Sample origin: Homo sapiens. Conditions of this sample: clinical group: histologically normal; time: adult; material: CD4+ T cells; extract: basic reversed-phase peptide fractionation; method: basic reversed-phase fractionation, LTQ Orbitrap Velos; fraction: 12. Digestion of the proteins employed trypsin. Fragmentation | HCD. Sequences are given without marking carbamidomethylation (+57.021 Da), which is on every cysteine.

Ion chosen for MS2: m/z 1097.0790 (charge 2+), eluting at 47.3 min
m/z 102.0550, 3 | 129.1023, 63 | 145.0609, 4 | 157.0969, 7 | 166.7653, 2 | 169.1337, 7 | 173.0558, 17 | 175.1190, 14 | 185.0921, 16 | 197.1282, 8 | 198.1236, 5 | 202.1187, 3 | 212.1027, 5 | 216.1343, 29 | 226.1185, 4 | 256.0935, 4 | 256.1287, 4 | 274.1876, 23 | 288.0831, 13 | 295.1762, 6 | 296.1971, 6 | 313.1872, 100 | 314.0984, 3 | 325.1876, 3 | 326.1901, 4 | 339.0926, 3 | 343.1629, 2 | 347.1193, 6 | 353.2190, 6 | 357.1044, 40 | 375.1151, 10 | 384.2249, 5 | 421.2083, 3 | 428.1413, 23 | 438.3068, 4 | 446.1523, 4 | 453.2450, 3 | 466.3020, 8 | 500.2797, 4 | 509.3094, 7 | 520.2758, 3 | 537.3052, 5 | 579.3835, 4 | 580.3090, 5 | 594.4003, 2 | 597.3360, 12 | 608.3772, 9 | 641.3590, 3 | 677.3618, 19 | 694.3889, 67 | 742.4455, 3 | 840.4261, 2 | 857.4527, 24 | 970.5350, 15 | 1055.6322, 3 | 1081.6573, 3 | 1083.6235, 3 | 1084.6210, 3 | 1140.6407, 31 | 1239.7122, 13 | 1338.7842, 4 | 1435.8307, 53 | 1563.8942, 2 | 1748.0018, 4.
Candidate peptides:
#1 [Carbamyl]-EDSAPSKPVVGIIYPPPEVR: 99%
Formula: C99H157N25O31; Calculated mass: 2192.1477 Da; Mass error: -2.0 ppm; Bond coverage: 16 of 19; Protein: Splicing factor 3A subunit 1 (SF3A1, Q15459); Taxon: Homo sapiens; Measured neutral mass: 2192.143 Da
Peaks accounted for:
y(1): 175.12
y(2): 274.19
y(4): 500.28
y(5): 597.34
y(6): 694.39
y(7): 857.45
y(8): 970.54
y(9): 1083.62
y(10): 1140.64
y(11): 1239.71
y(12): 1338.78
y(13): 1435.83
y(16): 1748.00
b(1): 173.06
b(2): 288.08
b(3): 375.12
b(4): 446.15
y(5)-NH3: 580.31
y(6)-NH3: 677.36
y(7)-NH3: 840.43
b(3)-H2O: 357.10
b(4)-H2O: 428.14
a(1): 145.06
a(3): 347.12
internal VG-CO: 129.10
internal VG: 157.10
internal PV-CO: 169.13
internal PS: 185.09
internal PV: 197.13
internal SK-H2O: 198.12
internal SK: 216.13
internal SAP: 256.13
internal PSK-H2O: 295.18
internal PVV: 296.20
internal PSK: 313.19
internal SAPS: 343.16
internal PVVG: 353.22
internal APSK: 384.22
internal PPPE: 421.21
internal PVVGI: 466.30
internal PSKPV: 509.31
internal PPPEV: 520.28
internal PVVGII: 579.38
internal PSKPVV: 608.38
immonium E: 102.06
y(9) iso1: 1084.62